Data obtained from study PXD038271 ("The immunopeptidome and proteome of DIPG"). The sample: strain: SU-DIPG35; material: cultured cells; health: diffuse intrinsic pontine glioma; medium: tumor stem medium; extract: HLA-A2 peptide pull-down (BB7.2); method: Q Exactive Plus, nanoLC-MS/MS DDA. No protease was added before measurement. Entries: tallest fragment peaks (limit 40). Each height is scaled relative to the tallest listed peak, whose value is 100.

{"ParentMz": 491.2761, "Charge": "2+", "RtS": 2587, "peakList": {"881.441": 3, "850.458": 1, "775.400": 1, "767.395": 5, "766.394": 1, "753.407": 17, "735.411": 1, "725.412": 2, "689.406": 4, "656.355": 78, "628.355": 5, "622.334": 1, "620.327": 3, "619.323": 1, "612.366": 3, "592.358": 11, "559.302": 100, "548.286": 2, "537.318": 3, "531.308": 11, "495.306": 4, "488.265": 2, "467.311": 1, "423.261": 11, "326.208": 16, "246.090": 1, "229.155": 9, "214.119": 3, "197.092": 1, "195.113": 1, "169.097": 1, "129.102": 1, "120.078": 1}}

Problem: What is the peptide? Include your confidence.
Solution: M(+15.99)IRAAPPPL
ID confidence: 90%
Close rivals: SLARMPPPL [5%]

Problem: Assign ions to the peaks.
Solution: internal AP = 169.10 | internal PP = 195.11 | y2 = 229.16 | y3 = 326.21 | y4 = 423.26 | b4 = 488.27 | b5-CH4SO = 495.31 | a5 = 531.31 | b5 = 559.30 | b6-CH4SO = 592.36 | a6 = 628.36 | b6 = 656.36 | b7-CH4SO = 689.41 | a7 = 725.41 | b7 = 753.41 | b8 = 850.46

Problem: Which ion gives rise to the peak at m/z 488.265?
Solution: m/z 488.265 corresponds to b4, i.e. the first 4 residues (MIRA), charge 1+.

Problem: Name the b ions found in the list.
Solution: b4, b5, b6, b7 and b8.

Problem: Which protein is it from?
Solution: Lysosomal protective protein (CTSA, P10619), residues 1 to 9.